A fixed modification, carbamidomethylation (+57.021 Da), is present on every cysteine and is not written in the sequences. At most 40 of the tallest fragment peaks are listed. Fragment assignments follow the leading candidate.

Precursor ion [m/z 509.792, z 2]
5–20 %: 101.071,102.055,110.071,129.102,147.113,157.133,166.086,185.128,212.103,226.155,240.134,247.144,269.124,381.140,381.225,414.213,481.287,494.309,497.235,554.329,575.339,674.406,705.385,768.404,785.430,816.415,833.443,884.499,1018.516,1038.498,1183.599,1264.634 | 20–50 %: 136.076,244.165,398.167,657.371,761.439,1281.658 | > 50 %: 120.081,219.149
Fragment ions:
ion	m/z
y1+	147.11
y5+	575.34
y6+	674.41
y7+	761.44
y7++	381.23
y9++	481.29
y1-H2O+	129.10
b3-H2O+	240.13
Peptide call: GSLSVSLIDK
Conf.: 99%
Monoisotopic mass: 1017.5706 Da
Matched intensity: 17%
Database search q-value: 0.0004
Residues the ladder does not order: S2-L3, S6-D9

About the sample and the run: The sample was sourced from Nicotiana benthamiana. Sample details: material: leaf nuclear fractions and isolated Cajal bodies; extract: fluorescence-activated sorted nuclei and particles, crosslink reversed; method: label-free, Orbitrap Exploris 480, top20 HCD; pooled peak list. Protease: trypsin. These are deconvoluted peaks, so an ion of higher charge, the precursor included, can appear at its 1+ m/z.